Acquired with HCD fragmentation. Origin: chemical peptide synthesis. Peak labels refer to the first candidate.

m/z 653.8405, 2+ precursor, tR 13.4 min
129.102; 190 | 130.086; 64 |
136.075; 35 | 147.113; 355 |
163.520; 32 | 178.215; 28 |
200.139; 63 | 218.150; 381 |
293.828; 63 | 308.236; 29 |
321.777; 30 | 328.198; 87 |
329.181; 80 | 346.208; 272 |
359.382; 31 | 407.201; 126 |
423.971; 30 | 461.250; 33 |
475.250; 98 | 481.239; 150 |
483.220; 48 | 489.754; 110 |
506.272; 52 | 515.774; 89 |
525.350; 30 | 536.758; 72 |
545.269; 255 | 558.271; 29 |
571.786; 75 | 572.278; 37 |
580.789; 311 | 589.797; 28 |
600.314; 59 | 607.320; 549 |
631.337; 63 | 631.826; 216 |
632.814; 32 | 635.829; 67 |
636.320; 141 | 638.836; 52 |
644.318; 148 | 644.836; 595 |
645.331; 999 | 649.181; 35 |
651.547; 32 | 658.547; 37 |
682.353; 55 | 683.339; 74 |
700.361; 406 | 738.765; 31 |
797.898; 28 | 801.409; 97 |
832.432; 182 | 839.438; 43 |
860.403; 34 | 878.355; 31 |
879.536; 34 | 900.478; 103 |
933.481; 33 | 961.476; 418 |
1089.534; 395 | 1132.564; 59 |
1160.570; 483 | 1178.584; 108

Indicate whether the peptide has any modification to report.
None.

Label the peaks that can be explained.
147.113 -> y1 | 218.150 -> y2 | 346.208 -> y3 | 475.250 -> y4 | 700.361 -> y6 | 801.409 -> y7 | 900.478 -> y8 | 407.201 -> b3 | 506.272 -> b4 | 607.320 -> b5 | 832.432 -> b7 | 961.476 -> b8 | 481.239 -> b8++ | 1089.534 -> b9 | 545.269 -> b9++ | 1160.570 -> b10 | 580.789 -> b10++ | 129.102 -> y1-H2O | 130.086 -> y1-NH3 | 200.139 -> y2-H2O | 328.198 -> y3-H2O | 329.181 -> y3-NH3 | 682.353 -> y6-H2O | 683.339 -> y6-NH3 | 536.758 -> b9-NH3++ | 571.786 -> b10-H2O++ | 572.278 -> b10-NH3++ | 933.481 -> a8 | 644.836 -> precursor-H2O++ | 645.331 -> precursor-NH3++ | 483.220 -> int. PQEQ | 136.075 -> Imm-Y

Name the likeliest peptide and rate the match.
YSRVTPQEQAK
Confidence in the match: 99%
Competing matches: none close